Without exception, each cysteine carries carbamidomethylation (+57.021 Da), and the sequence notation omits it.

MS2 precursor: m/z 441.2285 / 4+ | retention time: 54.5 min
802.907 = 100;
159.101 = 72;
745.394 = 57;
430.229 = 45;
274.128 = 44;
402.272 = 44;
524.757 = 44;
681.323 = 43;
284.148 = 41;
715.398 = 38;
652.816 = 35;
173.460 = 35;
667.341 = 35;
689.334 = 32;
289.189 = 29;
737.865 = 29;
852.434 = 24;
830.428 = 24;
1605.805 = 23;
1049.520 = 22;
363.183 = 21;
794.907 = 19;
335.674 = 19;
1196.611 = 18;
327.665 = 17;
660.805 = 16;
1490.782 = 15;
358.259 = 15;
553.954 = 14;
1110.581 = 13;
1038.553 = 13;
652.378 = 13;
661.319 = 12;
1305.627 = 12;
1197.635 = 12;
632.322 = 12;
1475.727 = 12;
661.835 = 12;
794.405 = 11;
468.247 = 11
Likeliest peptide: SALLSPEEPPASHRDR (99%)
Modifications: none
Theoretical neutral mass: 1760.8806 Da
Share of listed intensity explained: 68%
Cleavages seen: 10 of 15
Precursor neutral mass: 1760.885 Da
Order taken from the database: S1-A2, S5-E7, E8-P10
Ion assignments:
802.907 → c15++
159.101 → z1
745.394 → c14++
430.229 → z3
274.128 → z2
402.272 → c4
524.757 → z9++
681.323 → z12++
284.148 → z4++
715.398 → c7
667.341 → c13++
289.189 → c3
737.865 → z13++
1049.520 → z9+H
363.183 → z6++
794.907 → z14++ iso1
1196.611 → c12
327.665 → z5++
1038.553 → c10
1475.727 → z13+H
794.405 → z14++

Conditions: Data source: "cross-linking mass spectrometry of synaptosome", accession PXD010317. The sample is from Mus musculus. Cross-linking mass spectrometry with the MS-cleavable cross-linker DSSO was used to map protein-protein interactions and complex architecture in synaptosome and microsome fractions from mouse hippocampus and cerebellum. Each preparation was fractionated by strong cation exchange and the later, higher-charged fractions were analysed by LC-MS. Recorded for this sample: run type: fraction series; strain: C57BL/6; material: cerebellum; extract: synaptosome fraction; treatment: DSSO cross-linking; fraction: SCX fraction 19. Enzyme: trypsin. For these measurements the instrument was LTQ Orbitrap Elite and fragmentation was done by ETD.